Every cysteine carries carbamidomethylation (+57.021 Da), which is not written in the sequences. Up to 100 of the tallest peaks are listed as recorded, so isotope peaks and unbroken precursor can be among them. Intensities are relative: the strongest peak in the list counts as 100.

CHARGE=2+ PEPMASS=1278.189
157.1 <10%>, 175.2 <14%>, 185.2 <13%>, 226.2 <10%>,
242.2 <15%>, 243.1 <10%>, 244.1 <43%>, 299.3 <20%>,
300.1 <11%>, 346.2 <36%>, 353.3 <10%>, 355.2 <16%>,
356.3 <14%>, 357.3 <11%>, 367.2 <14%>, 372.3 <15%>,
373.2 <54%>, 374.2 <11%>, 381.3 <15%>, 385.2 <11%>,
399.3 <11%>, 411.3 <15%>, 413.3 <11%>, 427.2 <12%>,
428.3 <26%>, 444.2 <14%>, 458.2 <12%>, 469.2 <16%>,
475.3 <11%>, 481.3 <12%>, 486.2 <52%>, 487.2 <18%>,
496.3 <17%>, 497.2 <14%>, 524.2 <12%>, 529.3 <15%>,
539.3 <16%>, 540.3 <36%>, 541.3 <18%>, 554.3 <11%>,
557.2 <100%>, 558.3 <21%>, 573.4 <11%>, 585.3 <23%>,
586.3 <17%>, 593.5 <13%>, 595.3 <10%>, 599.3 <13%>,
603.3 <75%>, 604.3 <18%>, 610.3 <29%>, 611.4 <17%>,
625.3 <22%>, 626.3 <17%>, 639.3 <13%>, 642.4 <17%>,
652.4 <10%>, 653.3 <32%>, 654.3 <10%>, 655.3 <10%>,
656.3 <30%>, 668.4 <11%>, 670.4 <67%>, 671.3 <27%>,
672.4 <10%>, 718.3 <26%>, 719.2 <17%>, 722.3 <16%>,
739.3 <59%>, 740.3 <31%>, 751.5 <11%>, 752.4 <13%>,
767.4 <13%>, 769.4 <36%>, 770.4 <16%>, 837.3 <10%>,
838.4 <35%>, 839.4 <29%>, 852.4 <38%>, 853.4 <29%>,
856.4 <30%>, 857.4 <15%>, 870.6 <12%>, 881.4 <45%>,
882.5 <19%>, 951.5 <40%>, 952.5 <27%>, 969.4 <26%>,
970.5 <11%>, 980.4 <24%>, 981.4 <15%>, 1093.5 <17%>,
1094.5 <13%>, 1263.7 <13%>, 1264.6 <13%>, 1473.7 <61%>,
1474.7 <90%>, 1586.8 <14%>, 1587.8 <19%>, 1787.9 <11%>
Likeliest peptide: AINEEIVSLLPLGLLVYDQEGNR
ID confidence: 99%
Modified residues: none
Monoisotopic mass: 2554.3643 Da
Backbone bonds with an ion: 18 of 22
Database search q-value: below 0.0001
Observed mass: 2554.363 Da
Order not fixed by the main ion series: A1-I2, P11-L12, G13-L14, G21-N22
Fragment matches: 175.2 -> y1, 346.2 -> y3, 475.3 -> y4, 603.3 -> y5, 718.3 -> y6, 881.4 -> y7, 980.4 -> y8, 1093.5 -> y9, 1263.7 -> y11, 1473.7 -> y13, 1586.8 -> y14, 185.2 -> b2, 299.3 -> b3, 428.3 -> b4, 557.2 -> b5, 670.4 -> b6, 769.4 -> b7, 856.4 -> b8, 969.4 -> b9, 458.2 -> y4-NH3, 585.3 -> y5-H2O, 411.3 -> b4-NH3, 539.3 -> b5-H2O, 540.3 -> b5-NH3, 652.4 -> b6-H2O, 653.3 -> b6-NH3, 751.5 -> b7-H2O, 752.4 -> b7-NH3, 838.4 -> b8-H2O, 951.5 -> b9-H2O, 529.3 -> a5, 642.4 -> a6, 157.1 -> a2 or y1-H2O, 558.3 -> b5 isotope, 604.3 -> y5 isotope, 654.3 -> b6-NH3 isotope, 671.3 -> b6 isotope, 770.4 -> b7 isotope, 857.4 -> b8 isotope, 882.5 -> y7 isotope, 970.5 -> b9 isotope, 981.4 -> y8 isotope, 1094.5 -> y9 isotope, 1264.6 -> y11 isotope

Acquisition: Conditions of this sample: organism: Salmonella enterica serovar Typhimurium; material: cells; medium: M9CA medium with glucose. Digestion of the proteins employed trypsin. Mass spectrometer used: Orbitrap Fusion Lumos. Fragment masses are of low resolution, good to about 0.5 m/z.